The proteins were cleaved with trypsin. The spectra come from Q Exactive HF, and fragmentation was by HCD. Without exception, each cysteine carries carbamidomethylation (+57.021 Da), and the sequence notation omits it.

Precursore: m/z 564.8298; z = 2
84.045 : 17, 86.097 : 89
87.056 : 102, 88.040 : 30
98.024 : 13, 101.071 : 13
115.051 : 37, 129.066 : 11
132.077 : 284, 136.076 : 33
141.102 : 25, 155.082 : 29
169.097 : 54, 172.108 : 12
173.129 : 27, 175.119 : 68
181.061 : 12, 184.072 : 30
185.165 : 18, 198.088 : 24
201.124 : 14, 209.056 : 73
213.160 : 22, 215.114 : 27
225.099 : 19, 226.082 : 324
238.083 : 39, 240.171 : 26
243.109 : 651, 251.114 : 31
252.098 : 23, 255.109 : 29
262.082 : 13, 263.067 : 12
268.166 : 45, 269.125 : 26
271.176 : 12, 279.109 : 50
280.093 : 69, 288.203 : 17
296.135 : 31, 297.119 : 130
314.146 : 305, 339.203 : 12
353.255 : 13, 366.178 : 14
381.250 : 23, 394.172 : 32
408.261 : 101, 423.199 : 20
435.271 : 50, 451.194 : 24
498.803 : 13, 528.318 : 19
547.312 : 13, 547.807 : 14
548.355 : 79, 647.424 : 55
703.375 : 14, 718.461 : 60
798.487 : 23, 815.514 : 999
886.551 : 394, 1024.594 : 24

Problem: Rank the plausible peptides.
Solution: NQAPAVIFLR - 99%

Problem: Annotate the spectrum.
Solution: 84.045 [immonium Q-NH3], 86.097 [immonium L/I], 87.056 [a1], 101.071 [immonium Q], 141.102 [internal-AP-CO], 169.097 [internal-AP], 175.119 [y1], 185.165 [internal-VI-CO], 213.160 [internal-VI], 215.114 [a2], 225.099 [b2-H2O], 226.082 [b2-NH3], 243.109 [b2], 268.166 [internal-PAV], 271.176 [y2-NH3], 288.203 [y2], 296.135 [b3-H2O], 297.119 [b3-NH3], 314.146 [b3], 339.203 [internal-APAV], 381.250 [internal-PAVI], 394.172 [b4-NH3], 408.261 [y7^2+], 435.271 [y3], 528.318 [internal-PAVIF], 548.355 [y4], 647.424 [y5], 718.461 [y6], 798.487 [y7-NH3], 815.514 [y7], 886.551 [y8]